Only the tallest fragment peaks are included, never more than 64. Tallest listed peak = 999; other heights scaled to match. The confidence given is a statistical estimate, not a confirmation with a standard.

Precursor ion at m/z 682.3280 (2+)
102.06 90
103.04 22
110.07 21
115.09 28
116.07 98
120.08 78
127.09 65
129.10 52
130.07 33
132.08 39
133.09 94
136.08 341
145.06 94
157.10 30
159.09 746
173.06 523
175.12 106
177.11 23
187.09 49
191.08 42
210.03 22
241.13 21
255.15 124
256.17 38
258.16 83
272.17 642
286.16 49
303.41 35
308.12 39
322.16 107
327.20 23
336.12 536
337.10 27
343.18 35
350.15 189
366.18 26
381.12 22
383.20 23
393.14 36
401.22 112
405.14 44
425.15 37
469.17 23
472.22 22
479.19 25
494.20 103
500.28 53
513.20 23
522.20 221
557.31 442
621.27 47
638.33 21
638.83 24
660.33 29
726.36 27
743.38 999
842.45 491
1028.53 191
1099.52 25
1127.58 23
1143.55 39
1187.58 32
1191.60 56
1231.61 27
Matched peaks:
ion	m/z
y1	175.12
y2	272.17
y3	401.22
y4	500.28
y5	557.31
y6	743.38
y7	842.45
y8	1028.53
y9	1191.60
b1	173.06
b2	336.12
b3	522.20
b4	621.27
y2-17	255.15
y3-18	383.20
y6-17	726.36
a1	145.06
a2	308.12
a3	494.20
int(GV-28)	129.10
int(GV)	157.10
int(WV-28)	258.16
int(WV)	286.16
int(YW-28)	322.16
int(VWG)	343.18
int(YW)	350.15
int(WGVE)	472.22
imm(E)	102.06
imm(Y)	136.08
imm(W)	159.09
Candidate sequences: {"[Carbamyl]-EYWVWGVEPR": "90%"}
PTMs: carbamylation on the N-terminus
Chemical formula: C65H86N16O17
Error: +4.2 ppm
Explained intensity: 84%
Backbone bonds with an ion: 9 of 9
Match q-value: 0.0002
From protein: Putative Iron(III) dicitrate transport protein FecA (NITINOP_1884, A0A0S4KUJ1)
Protein's organism: Candidatus Nitrospira
Order not shown by the fragments: none

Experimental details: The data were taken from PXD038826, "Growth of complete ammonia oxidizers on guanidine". The sample was sourced from Candidatus Nitrospira inopinata. Digestion protease: trypsin. Mass spectrometer Q Exactive HF, fragmentation HCD.